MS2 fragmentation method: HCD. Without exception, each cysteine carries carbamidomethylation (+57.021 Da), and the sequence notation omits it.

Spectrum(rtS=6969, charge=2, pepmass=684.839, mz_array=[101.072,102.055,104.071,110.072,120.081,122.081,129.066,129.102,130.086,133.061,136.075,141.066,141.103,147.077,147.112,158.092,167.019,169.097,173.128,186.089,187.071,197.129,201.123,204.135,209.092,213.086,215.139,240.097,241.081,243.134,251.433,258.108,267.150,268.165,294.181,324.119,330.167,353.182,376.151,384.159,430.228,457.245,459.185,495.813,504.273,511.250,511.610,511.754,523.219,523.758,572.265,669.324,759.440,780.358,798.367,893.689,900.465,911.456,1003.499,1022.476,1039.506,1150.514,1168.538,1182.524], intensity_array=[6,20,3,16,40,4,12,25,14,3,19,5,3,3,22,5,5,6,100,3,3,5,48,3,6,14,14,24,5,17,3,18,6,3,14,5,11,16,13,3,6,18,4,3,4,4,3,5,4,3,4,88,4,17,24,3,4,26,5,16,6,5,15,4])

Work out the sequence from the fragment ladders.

The neutral mass of the precursor (m/z 684.839, 2+) is 1367.663 Da.

The y ions, taken from the C-terminus, build up from water plus a proton (19.018):
y1 147.112: +128.094 = K
y2 294.181: +147.069 = F
y3 457.245: +163.064 = Y
y4 572.265: +115.020 = D
y5 669.324: +97.059 = P
y6 798.367: +129.043 = E
y7 911.456: +113.089 = L/I
y8 1039.506: +128.050 = Q
y9 1168.538: +129.032 = E
Last y ion to MH+: 200.13 = a gap that may be L/I + S, or T + V (this step gives no order)

Start at 1.007 (a proton) and follow the b series from the N-terminus:
b2 201.123: +200.116 = a gap that may be L/I + S, or T + V (this step gives no order)
b3 330.167: +129.044 = E

Result: <gap 200.116>EQLEPDYFK, incomplete where a mass is shown. Mass does not tell L from I, so L stands for either.

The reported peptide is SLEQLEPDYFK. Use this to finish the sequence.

200.116: SL, 200.116 by calculation
Its calculated mass is 1367.661 Da, and the precursor gives 1367.663.

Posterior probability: 0.99
Labelled peaks: 101.072 immonium Q; 102.055 immonium E; 120.081 immonium F; 129.102 y(1)-H2O; 130.086 y(1)-NH3; 136.075 immonium Y; 147.112 y(1); 173.128 a(2); 201.123 b(2); 213.086 int PD; 215.139 int LE-CO; 240.097 int EQ-H2O; 243.134 int LE; 258.108 int EQ; 294.181 y(2); 330.167 b(3); 376.151 int PDY; 457.245 y(3); 511.250 y(8)-H2O 2+; 511.754 y(8)-NH3 2+; 523.219 int PDYF; 572.265 y(4); 669.324 y(5); 780.358 y(6)-H2O; 798.367 y(6); 911.456 y(7); 1022.476 y(8)-NH3; 1039.506 y(8); 1168.538 y(9)